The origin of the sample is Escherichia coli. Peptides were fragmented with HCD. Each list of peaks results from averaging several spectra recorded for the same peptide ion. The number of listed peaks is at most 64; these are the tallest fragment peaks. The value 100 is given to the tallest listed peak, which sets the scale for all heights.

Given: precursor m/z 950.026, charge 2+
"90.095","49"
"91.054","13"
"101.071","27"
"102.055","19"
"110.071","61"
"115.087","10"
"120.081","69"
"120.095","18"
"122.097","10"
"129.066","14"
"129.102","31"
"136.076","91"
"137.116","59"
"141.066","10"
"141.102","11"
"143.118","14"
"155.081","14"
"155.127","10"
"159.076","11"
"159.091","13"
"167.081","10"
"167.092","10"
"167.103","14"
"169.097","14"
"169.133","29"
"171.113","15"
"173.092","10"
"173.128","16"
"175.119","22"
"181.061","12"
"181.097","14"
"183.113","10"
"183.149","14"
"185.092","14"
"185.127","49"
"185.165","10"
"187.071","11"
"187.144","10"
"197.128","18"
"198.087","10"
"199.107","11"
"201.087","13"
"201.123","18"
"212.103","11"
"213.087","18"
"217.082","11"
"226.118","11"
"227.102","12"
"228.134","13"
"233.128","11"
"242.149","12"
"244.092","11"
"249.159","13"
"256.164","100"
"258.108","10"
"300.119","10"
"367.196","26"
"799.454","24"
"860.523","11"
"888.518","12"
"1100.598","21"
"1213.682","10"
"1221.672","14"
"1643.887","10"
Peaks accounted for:
imm(E) 102.055
a2 173.092
y1 185.127
b2 201.087
y2 256.164
b3 367.196
y7 799.454
a8 860.523
b8 888.518
b10 1100.598
b11 1213.682
y11 1221.672
b15 1643.887
Possible identities:
  AER[+10.0083]PTLPIPDLLTTDAR[+10.0083] [99%]
Modified residues: a heavy SILAC label on R3 and a heavy SILAC label on R17; Organism: Escherichia coli; Order taken from the database: A1-E2, P4-L6, P7-I8, P9-D10, L12-D15